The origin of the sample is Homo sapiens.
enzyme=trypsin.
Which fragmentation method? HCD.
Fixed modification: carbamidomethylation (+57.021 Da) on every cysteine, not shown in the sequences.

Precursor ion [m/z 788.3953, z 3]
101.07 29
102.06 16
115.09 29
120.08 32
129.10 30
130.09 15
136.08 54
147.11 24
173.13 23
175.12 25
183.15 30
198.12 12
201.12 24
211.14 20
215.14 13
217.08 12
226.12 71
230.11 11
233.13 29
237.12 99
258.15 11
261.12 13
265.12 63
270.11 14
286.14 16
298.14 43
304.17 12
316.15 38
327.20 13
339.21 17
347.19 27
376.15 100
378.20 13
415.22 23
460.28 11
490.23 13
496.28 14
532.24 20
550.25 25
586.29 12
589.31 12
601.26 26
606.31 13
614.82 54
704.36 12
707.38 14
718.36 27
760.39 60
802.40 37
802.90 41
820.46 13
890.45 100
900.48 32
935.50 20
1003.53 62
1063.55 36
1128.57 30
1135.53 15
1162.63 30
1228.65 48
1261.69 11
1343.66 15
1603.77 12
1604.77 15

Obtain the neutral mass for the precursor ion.
First m/z − 1.00728, then × 3: 2362.164 Da.

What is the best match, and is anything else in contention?
TYLGDPIPYDPQITAEELAEK (prob. 99%)

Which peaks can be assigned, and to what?
y1 +K = 147.11, y3 +AE = 347.19, y4 +L = 460.28, y5 +E = 589.31, y6 +E = 718.36, y8 +TA = 890.45, y9 +I = 1003.53, y11 +PQ = 1228.65, y11²⁺ = 614.82, y12 +D = 1343.66, y14 +PY = 1603.77, y14²⁺ = 802.40, b2 +TY = 265.12, b3 +L = 378.20, b5 +GD = 550.25, b7 +PI = 760.39, b10 +PYD = 1135.53, y1-H2O = 129.10, y1-NH3 = 130.09, y2-H2O = 258.15, y11-NH3²⁺ = 606.31, b5-H2O = 532.24, a2 = 237.12, internal PI-CO = 183.15, internal PQ-CO = 198.12, internal PI = 211.14, internal IT = 215.14, internal PQ = 226.12, internal PY-CO = 233.13, internal PY = 261.12, internal GDP = 270.11, internal LGD = 286.14, internal PQI = 339.21, internal PYD = 376.15, internal PIPYD = 586.29, internal PYDPQ = 601.26, Imm-Q = 101.07, Imm-E = 102.06, Imm-Y = 136.08, y14²⁺+i = 802.90, y14+i = 1604.77
Likely co-fragmented peptide: DTVVVQDLGNIFTR, charge 2, m/z 788.92; its peaks: y1 = 175.12, b2 = 217.08, b3 = 316.15, b4 = 415.22, y6 = 707.38, y8 = 935.50, y9 = 1063.55, y10 = 1162.63, y11 = 1261.69